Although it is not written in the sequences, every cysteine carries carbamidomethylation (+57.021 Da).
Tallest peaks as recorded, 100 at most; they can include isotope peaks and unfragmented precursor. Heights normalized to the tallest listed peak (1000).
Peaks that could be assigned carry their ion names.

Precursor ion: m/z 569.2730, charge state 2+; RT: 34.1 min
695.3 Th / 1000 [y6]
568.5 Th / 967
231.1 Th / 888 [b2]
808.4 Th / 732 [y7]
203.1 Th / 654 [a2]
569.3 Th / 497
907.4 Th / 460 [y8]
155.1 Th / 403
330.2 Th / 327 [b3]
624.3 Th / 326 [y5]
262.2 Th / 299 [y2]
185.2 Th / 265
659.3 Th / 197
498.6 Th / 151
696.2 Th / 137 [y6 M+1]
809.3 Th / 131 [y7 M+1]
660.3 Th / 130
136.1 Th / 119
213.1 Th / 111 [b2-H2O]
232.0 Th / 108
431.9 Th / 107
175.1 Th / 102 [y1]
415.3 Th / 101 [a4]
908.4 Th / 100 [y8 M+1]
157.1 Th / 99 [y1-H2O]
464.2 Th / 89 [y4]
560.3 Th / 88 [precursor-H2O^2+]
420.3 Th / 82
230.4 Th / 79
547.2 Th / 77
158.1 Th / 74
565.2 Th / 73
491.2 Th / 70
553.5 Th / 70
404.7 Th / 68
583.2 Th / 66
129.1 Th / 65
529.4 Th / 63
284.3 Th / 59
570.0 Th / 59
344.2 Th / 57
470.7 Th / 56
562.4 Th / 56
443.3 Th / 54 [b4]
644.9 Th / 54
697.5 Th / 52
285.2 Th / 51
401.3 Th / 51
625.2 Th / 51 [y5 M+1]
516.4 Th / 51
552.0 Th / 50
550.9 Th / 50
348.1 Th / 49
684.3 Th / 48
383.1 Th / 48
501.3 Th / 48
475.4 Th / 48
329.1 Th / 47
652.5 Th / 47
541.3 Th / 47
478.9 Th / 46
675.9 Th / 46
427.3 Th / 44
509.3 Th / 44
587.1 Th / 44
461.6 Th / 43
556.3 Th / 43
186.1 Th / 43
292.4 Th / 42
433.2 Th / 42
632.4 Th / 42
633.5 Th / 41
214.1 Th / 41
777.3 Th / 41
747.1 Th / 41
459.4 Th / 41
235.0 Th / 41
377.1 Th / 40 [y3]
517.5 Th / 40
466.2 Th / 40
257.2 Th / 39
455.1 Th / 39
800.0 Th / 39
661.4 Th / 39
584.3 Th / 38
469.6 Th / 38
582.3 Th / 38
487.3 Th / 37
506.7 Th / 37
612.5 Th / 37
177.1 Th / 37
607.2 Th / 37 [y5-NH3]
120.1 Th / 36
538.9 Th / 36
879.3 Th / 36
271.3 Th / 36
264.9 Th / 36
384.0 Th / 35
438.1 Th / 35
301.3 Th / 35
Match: VMVIACSDSR
Confidence: 99%
Modifications: only the fixed ones
Theoretical neutral mass: 1136.5318 Da
Backbone bonds with an ion: 8 of 9
Measured neutral mass: 1136.531 Da
Order not fixed by the main ion series: V1-M2

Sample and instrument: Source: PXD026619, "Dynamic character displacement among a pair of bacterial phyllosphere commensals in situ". Species in the dataset: Rhizobium sp. Leaf68 and Sphingomonas sp. Leaf257. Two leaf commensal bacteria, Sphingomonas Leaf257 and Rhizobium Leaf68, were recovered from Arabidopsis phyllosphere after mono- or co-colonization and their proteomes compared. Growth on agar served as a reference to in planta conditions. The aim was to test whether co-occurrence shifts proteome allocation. The digesting enzyme was trypsin. The instrument was Orbitrap Fusion, and the fragmentation method was HCD. Fragments were measured at unit resolution, so match them within 0.5 m/z.